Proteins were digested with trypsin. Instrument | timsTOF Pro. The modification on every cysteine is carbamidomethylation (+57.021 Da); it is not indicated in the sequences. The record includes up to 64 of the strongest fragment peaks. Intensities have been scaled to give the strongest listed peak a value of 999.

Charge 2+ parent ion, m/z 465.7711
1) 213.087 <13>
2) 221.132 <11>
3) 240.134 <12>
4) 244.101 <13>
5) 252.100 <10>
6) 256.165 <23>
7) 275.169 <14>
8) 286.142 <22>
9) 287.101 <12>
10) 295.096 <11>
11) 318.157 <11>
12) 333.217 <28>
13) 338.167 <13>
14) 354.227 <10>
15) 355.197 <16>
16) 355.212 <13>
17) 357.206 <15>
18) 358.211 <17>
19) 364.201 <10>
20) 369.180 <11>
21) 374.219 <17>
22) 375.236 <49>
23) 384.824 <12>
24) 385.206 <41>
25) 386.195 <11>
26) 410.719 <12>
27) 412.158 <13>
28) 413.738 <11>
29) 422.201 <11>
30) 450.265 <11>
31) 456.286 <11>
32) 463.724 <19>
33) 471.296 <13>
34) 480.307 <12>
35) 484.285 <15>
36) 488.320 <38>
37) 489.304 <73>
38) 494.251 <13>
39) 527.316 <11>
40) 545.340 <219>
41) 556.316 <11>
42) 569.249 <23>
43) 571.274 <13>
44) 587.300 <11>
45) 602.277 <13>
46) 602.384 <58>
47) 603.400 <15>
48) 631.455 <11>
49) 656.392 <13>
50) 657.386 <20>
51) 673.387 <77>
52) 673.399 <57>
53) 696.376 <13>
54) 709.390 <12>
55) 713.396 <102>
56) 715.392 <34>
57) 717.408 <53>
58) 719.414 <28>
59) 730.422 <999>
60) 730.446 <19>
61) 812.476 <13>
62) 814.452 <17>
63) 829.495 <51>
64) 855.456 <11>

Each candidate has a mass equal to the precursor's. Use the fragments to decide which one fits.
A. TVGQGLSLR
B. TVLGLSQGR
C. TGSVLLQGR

The answer is TVGQGLSLR, option A. b and y ions matched: 7 for A, 2 for B and 1 for C.

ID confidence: very high, 99%
Assigned peaks: 375.236 -> y(3), 488.320 -> y(4), 545.340 -> y(5), 673.399 -> y(6), 730.422 -> y(7), 829.495 -> y(8), 556.316 -> b(6), 358.211 -> y(3)-NH3, 471.296 -> y(4)-NH3, 713.396 -> y(7)-NH3, 357.206 -> y(7)-NH3 2+, 240.134 -> b(3)-H2O, 369.180 -> b(4)-NH3